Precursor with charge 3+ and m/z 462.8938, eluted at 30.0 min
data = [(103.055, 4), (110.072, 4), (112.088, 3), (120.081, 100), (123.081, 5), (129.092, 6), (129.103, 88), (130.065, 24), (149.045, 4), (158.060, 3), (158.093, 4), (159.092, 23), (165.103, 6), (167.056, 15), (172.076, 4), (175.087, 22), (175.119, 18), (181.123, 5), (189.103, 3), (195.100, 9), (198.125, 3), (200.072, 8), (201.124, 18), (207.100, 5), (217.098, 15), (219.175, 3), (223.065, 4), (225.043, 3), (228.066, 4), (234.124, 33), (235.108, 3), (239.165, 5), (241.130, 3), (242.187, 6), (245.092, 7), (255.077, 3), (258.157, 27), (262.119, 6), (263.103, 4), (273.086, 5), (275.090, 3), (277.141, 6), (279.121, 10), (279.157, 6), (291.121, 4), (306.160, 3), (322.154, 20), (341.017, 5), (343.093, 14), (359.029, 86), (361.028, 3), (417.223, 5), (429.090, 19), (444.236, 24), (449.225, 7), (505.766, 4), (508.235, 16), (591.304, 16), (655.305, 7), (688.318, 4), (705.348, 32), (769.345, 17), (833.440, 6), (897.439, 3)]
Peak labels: 175.119 = y1+; 322.154 = y2+; 508.235 = y3+; 655.305 = y4+; 769.345 = y5+; 897.439 = y6+; 449.225 = y6++; 505.766 = y7++; 262.119 = b2+; 158.093 = y1-NH3+; 258.157 = y2-CH4SO+; 444.236 = y3-CH4SO+; 591.304 = y4-CH4SO+; 705.348 = y5-CH4SO+; 833.440 = y6-CH4SO+; 417.223 = y6-CH4SO++; 245.092 = b2-NH3+; 234.124 = a2+; 112.088 = imm. R-NH3; 120.081 = imm. F; 159.092 = imm. W
Matches: {"NFDLKNFWM(ox)R": "very high"}
PTMs: oxidation on M9; Molecular formula: C64H91N17O16S; Calculated mass: 1385.6550 Da; Precursor error: +3.3 ppm; Explained intensity: 45%; Bond coverage: 8 of 9; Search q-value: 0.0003; Protein's organism: Nitrospira moscoviensis; Precursor neutral mass: 1385.660 Da

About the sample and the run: Sample species: Nitrospira moscoviensis. Conditions of this sample: strain: M-1; genome: NZ_CP011801.1; material: cells; medium: NOB mineral salts medium with nitrite; setting: membrane bioreactor, steady state; extract: membrane protein fraction (DDM solubilised). The sample was digested using trypsin. Instrument | Q Exactive.